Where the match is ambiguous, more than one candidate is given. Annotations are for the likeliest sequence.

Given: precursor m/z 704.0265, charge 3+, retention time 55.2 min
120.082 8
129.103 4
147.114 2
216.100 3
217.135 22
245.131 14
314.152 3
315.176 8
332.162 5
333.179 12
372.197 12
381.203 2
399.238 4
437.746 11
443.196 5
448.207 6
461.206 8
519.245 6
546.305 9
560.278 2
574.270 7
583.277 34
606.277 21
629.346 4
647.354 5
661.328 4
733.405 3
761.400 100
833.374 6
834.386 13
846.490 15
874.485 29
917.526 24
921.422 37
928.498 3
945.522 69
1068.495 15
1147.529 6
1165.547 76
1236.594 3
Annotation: {"147.114": "y1", "333.179": "y3", "448.207": "y4", "519.245": "y5", "606.277": "y6", "834.386": "y8", "921.422": "y9", "1068.495": "y10", "1165.547": "y11", "583.277": "y11++", "1236.594": "y12", "399.238": "b3", "546.305": "b4", "647.354": "b5", "761.400": "b6", "381.203": "b6++", "874.485": "b7", "437.746": "b7++", "945.522": "b8", "129.103": "y1-H2O", "1147.529": "y11-H2O", "574.270": "y11-H2O++", "629.346": "b5-H2O", "315.176": "b5-H2O++", "372.197": "b6-H2O++", "928.498": "b8-NH3", "733.405": "a6", "846.490": "a7", "917.526": "a8", "216.100": "int TN", "217.135": "int PF-CO", "245.131": "int PF", "314.152": "int PFS-H2O", "332.162": "int PFS", "461.206": "int PFSE", "560.278": "int PFSEV", "120.082": "immonium F"}
Top candidate: REIFTNLAPFSEVSADGEK, probability 99%
Modified residues: none | Molecular formula: C93H144N24O32 | Error: +9.4 ppm | Share of listed intensity explained: 98% | Observed mass: 2109.058 Da

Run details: Taxon: Homo sapiens. Fragmentation was done with HCD.